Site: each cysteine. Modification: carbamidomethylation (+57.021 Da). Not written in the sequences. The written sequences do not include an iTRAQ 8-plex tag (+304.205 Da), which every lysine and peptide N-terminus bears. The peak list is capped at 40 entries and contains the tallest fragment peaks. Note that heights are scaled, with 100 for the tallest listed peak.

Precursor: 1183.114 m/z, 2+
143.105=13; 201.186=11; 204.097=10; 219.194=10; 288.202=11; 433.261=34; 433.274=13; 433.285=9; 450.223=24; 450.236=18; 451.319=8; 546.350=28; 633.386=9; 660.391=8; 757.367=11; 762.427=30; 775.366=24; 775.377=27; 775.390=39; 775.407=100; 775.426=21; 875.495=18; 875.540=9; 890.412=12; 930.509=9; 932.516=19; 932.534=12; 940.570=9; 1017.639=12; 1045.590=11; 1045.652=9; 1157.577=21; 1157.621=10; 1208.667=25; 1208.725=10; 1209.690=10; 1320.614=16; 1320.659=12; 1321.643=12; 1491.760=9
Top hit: QISELGIYPAVDPLDSTSR
Confidence: firm, 99%
Theoretical neutral mass: 2364.2480 Da
Backbone bonds with an ion: 10 of 18
Residues whose order the peaks leave open: L5-G6, P9-V11, P13-D15, S16-R19
Fragment annotation:
y4+ 450.236
y7+ 775.390
y8+ 890.412
y11+ 1157.577
y12+ 1320.659
b1+ 433.274
b2+ 546.350
b3+ 633.386
b4+ 762.427
b6+ 932.534
b8+ 1208.667

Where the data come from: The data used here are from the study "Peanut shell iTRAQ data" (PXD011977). Biological source: Arachis hypogaea. Conditions of this sample: run type: fraction series; material: shell; extract: high-pH reversed-phase peptide fraction; itraq channels: mixed treatment conditions. Protein digestion was performed with trypsin. Acquisition was done on TripleTOF 5600.